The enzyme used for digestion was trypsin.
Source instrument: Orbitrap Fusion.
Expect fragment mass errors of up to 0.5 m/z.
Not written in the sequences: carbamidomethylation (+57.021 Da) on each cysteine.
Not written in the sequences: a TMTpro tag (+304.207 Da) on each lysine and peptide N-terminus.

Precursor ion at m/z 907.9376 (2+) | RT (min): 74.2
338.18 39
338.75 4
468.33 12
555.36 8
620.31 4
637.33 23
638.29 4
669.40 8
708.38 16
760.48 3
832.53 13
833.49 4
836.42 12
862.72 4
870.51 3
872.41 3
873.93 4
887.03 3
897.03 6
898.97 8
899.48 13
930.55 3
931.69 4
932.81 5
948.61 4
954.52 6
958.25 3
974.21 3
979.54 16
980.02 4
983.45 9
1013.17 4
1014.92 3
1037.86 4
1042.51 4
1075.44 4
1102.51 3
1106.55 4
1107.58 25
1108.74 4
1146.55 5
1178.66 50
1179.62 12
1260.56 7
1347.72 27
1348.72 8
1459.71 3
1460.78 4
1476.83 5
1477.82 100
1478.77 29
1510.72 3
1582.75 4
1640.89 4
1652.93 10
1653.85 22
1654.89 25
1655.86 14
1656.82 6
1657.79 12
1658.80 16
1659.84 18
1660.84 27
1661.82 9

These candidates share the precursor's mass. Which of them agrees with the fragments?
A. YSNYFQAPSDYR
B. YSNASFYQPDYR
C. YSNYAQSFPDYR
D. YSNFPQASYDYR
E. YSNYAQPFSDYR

A, which is YSNYFQAPSDYR.

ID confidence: 0.99
Peak assignments:
338.18  y(2)+
637.33  y(5)+
708.38  y(6)+
836.42  y(7)+
983.45  y(8)+
1146.55  y(9)+
1260.56  y(10)+
1347.72  y(11)+
468.33  b(1)+
555.36  b(2)+
669.40  b(3)+
832.53  b(4)+
979.54  b(5)+
1107.58  b(6)+
1178.66  b(7)+
1477.82  b(10)+
1640.89  b(11)+
620.31  y(5)-NH3+
1459.71  b(10)-H2O+
1460.78  b(10)-NH3+
898.97  precursor-H2O++
638.29  y(5)+ 13C
833.49  b(4)+ 13C
1108.74  b(6)+ 13C
1179.62  b(7)+ 13C
1348.72  y(11)+ 13C
1478.77  b(10)+ 13C